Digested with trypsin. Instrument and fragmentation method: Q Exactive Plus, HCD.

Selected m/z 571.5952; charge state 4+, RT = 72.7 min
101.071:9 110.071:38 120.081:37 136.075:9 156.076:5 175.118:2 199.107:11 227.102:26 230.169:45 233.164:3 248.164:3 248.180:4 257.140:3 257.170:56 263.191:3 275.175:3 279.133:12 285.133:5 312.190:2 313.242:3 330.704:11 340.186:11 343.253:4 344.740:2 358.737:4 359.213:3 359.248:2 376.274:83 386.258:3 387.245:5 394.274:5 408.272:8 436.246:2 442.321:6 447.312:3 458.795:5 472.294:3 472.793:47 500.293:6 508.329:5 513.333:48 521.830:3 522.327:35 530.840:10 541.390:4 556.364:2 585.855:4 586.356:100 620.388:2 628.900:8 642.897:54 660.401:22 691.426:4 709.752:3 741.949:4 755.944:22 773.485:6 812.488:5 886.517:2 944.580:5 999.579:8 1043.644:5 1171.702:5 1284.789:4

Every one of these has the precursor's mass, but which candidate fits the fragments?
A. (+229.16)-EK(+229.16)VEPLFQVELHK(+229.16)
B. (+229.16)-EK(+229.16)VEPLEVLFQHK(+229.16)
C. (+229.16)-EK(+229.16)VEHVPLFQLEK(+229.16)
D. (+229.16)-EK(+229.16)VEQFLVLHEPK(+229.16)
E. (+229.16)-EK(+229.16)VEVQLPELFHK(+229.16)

E, peptide (+229.16)-EK(+229.16)VEVQLPELFHK(+229.16). Looking at matched b and y ions, we get 8 for A, 8 for B, 6 for C, 6 for D and 23 for E.

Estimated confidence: confident
Labelled peaks:
m/z 586.356: b6²⁺
m/z 376.274: y1
m/z 257.170: y2²⁺
m/z 642.897: b7²⁺
m/z 513.333: y2
m/z 472.793: b4²⁺
m/z 230.169: whole tag
m/z 110.071: imm(H)
m/z 120.081: imm(F)
m/z 522.327: b5²⁺
m/z 227.102: internal-PE
m/z 660.401: y3
m/z 755.944: b9²⁺
m/z 340.186: internal-LPE
m/z 199.107: internal-PE-CO
m/z 330.704: y3²⁺
m/z 101.071: imm(Q)
m/z 408.272: b3²⁺
m/z 999.579: y6
m/z 773.485: y4
m/z 500.293: y6²⁺
m/z 1043.644: b5
m/z 285.133: internal-FH
m/z 387.245: y4²⁺
m/z 1171.702: b6
m/z 944.580: b4
m/z 812.488: b10²⁺
m/z 358.737: b2²⁺
m/z 1284.789: b7
m/z 691.426: b8²⁺
m/z 359.213: b1
m/z 257.140: internal-FH-CO
m/z 359.248: y1-NH3